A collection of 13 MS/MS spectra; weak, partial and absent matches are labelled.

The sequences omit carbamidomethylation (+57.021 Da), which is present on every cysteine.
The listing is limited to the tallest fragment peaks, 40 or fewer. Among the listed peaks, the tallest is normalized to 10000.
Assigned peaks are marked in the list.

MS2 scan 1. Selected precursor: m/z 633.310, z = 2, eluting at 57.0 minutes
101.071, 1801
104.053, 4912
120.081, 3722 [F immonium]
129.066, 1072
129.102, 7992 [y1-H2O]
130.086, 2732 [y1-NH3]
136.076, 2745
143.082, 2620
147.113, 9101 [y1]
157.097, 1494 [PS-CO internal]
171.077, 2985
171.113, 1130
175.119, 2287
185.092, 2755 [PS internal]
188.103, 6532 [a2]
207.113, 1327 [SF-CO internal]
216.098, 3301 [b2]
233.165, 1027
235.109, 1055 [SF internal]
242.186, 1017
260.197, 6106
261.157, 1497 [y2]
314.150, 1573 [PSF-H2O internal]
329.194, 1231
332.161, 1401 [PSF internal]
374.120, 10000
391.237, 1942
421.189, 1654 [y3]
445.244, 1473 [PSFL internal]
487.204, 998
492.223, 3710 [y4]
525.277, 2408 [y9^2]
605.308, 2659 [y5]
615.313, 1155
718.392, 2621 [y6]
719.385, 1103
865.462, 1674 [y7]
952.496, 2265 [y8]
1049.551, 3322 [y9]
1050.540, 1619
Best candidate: NTPSFLIACNK via the M+1 peak (60%); or N[+0.9840]TPSFLIACNK (30%)
Either deamidation, or the instrument picked a heavier isotope.

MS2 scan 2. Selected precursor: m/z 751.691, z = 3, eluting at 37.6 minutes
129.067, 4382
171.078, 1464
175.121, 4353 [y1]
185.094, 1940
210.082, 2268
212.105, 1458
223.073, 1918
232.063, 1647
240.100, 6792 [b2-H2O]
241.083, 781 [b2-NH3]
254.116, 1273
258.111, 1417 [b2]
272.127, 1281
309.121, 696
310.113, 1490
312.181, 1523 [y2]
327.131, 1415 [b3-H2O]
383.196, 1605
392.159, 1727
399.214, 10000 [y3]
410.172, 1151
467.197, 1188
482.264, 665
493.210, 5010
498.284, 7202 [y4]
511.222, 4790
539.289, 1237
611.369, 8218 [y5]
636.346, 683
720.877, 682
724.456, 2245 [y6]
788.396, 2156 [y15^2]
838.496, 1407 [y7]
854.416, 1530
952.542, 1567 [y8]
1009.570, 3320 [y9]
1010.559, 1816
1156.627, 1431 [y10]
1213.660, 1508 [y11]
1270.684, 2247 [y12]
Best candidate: EQSTTMASM[+15.9949]GGFGNNIIVSHR (90%); or EQSTTM[+15.9949]ASMGGFGNNIIVSHR (10%)
Localization is not certain.

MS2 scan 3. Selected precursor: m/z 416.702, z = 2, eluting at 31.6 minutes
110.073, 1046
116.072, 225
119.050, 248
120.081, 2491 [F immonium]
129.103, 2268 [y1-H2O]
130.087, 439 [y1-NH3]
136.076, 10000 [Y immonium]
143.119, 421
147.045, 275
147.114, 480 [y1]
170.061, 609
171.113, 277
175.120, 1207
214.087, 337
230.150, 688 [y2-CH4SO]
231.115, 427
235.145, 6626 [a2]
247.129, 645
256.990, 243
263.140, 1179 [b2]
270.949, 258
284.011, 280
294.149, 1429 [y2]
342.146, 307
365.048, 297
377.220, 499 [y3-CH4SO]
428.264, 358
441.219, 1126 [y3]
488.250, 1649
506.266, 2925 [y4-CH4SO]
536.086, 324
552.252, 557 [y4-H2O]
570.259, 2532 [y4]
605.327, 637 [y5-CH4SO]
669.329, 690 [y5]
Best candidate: YVEFM[+15.9949]K (99%)

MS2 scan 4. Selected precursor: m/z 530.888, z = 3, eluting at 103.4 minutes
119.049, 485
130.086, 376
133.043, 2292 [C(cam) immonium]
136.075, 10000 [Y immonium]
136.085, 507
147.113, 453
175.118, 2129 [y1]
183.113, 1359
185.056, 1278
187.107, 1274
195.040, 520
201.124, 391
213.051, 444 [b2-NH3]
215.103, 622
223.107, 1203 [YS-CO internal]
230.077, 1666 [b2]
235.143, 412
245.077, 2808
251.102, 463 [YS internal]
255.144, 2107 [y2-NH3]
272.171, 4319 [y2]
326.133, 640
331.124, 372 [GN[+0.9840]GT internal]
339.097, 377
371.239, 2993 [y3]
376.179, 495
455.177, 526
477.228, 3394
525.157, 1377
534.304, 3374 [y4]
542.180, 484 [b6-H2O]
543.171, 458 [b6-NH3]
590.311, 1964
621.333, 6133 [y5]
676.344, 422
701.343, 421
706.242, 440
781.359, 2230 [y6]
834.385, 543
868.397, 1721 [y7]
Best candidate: DNGN[+0.9840]GTYSCSYVPR (95%)

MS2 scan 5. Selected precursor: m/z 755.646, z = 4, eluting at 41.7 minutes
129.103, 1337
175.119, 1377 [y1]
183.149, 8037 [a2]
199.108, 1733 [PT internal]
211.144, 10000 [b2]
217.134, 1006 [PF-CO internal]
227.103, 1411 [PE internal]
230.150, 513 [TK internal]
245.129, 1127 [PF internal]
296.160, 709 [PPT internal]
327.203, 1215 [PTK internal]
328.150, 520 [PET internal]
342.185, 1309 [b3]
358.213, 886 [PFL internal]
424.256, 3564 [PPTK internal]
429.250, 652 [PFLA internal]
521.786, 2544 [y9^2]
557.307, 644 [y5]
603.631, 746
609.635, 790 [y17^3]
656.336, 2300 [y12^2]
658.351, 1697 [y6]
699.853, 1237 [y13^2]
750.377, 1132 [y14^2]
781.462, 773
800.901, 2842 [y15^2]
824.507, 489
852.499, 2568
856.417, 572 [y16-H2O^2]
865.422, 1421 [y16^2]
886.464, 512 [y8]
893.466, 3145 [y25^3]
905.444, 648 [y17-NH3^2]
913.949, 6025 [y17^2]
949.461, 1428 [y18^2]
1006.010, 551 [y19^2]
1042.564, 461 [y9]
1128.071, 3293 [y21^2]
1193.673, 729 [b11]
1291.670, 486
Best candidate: PLMPPTKPFLAPETTSPGDRVETPVGER (99%)

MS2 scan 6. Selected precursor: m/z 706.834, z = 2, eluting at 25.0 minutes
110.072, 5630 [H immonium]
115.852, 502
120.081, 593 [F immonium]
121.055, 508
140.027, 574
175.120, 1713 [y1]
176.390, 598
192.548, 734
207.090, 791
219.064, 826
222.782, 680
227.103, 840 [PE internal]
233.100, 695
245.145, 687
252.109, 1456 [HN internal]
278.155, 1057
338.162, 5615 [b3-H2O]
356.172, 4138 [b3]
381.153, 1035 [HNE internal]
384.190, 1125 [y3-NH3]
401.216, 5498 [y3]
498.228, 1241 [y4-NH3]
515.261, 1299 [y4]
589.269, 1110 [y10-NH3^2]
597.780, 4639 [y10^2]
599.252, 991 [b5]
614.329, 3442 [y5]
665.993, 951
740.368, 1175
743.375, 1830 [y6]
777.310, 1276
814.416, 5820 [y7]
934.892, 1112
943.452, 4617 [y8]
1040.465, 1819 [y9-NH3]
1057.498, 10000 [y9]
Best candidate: AFHNEAQ[+0.9840]VNPER (99%)

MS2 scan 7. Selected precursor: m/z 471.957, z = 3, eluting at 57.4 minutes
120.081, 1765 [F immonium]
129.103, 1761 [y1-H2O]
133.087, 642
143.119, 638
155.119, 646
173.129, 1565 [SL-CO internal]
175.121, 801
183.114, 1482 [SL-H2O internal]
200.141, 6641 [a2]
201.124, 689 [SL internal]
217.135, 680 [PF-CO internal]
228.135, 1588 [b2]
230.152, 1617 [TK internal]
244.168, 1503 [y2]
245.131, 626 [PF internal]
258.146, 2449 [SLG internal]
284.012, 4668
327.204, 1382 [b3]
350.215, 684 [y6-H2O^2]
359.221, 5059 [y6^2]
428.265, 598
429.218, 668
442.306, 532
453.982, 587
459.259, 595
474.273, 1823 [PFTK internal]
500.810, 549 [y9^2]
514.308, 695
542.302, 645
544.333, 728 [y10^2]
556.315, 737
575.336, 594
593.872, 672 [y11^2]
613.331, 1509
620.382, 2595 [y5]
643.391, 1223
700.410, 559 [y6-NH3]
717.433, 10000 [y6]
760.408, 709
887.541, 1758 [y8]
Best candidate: NLVSLGLPFTKPK (99%)

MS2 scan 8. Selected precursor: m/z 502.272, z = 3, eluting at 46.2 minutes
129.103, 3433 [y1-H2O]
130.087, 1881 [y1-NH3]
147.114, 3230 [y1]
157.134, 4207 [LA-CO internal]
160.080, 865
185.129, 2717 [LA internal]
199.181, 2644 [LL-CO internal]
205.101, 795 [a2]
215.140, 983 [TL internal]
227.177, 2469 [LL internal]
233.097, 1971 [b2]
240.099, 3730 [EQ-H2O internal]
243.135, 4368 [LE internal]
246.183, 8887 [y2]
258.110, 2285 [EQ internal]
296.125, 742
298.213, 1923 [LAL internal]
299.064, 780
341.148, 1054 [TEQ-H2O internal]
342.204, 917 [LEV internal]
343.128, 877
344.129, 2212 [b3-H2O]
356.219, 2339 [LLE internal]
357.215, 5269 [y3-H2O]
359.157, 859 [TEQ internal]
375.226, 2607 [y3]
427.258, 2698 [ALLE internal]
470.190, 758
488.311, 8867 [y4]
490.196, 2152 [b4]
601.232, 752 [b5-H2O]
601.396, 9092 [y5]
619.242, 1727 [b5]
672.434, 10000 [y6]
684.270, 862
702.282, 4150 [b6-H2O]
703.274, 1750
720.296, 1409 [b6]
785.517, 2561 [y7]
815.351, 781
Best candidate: MTEQETLALLEVK (99%)

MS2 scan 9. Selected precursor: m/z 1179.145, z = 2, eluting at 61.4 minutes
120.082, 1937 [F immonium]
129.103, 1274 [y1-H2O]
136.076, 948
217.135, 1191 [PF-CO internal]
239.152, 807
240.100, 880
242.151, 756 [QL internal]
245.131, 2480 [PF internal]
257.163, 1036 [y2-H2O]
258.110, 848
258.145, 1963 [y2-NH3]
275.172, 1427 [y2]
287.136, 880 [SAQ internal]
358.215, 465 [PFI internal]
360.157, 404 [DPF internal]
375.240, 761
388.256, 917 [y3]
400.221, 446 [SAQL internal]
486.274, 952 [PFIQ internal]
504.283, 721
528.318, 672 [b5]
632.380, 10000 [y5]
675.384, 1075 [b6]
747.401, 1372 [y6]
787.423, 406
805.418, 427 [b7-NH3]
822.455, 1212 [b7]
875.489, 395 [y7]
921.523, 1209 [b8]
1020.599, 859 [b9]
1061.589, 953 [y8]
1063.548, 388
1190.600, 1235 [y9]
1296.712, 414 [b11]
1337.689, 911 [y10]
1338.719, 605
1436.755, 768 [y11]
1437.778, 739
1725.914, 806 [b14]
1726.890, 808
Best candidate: KSAQLFFVVFEWKDPFIQK (99%)

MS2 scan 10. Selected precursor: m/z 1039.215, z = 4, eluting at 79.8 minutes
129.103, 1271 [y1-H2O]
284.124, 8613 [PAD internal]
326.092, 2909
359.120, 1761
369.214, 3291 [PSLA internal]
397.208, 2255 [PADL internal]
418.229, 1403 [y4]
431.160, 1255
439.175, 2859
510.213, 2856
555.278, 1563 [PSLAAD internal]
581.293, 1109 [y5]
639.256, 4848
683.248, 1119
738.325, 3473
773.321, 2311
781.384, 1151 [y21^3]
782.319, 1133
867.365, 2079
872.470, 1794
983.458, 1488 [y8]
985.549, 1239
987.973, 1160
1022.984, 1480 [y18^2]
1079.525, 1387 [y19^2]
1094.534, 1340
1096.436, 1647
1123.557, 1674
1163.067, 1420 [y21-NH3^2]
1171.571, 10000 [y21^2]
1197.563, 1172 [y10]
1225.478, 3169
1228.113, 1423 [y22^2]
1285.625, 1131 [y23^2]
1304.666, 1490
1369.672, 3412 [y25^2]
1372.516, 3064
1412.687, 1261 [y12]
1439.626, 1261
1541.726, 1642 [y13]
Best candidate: SHCIAEVEN[+0.9840]DEMPADLPSLAADFVESKDVCKNYAEAK (65%); or SHCIAEVENDEMPADLPSLAADFVESKDVCKNYAEAK via the M+1 peak (25%)
Either deamidation, or the instrument picked a heavier isotope.

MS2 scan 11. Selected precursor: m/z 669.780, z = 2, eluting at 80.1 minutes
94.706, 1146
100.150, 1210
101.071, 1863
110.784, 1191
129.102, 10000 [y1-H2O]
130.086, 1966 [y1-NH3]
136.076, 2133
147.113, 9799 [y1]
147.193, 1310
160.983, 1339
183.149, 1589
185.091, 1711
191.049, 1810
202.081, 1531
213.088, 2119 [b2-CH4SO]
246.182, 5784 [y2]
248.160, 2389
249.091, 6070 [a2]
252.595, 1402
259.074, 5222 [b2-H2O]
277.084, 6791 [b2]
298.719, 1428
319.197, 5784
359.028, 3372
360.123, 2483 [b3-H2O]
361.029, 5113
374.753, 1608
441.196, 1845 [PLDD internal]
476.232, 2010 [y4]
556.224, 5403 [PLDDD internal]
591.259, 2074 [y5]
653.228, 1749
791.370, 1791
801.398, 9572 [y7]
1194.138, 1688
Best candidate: M[+15.9949]ETCPLDDDVK (99%)

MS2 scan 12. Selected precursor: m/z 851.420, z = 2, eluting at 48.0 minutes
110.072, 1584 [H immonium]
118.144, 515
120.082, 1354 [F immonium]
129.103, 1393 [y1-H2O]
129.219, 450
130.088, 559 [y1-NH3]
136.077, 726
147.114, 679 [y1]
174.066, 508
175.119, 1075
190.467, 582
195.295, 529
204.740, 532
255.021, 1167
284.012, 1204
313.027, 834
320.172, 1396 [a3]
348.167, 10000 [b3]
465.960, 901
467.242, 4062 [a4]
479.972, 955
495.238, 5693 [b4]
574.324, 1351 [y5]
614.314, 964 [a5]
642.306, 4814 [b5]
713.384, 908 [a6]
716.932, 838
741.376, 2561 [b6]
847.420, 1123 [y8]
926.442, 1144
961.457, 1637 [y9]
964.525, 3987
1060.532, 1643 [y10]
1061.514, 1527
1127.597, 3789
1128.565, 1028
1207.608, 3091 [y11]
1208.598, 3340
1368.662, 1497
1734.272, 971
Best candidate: [-17.0265]-QVHFFVNASDVDNVK (99%)

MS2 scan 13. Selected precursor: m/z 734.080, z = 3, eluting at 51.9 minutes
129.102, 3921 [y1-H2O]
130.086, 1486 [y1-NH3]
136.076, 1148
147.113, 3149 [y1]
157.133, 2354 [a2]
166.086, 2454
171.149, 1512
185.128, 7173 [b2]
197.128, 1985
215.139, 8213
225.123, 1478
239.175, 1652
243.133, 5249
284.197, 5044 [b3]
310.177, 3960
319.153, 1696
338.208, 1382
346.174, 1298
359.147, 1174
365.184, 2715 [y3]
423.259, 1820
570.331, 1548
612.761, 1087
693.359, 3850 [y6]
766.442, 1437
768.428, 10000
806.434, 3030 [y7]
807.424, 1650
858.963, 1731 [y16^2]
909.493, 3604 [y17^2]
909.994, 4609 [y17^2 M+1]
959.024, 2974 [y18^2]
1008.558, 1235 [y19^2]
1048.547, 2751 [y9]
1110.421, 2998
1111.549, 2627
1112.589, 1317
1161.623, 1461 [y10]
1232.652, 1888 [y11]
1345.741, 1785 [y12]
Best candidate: IAVVTADGKLALNQISQISMK (90%)

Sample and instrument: The analysed material came from Homo sapiens. Enzyme used for proteolysis: trypsin. Note that fragmentation was by HCD.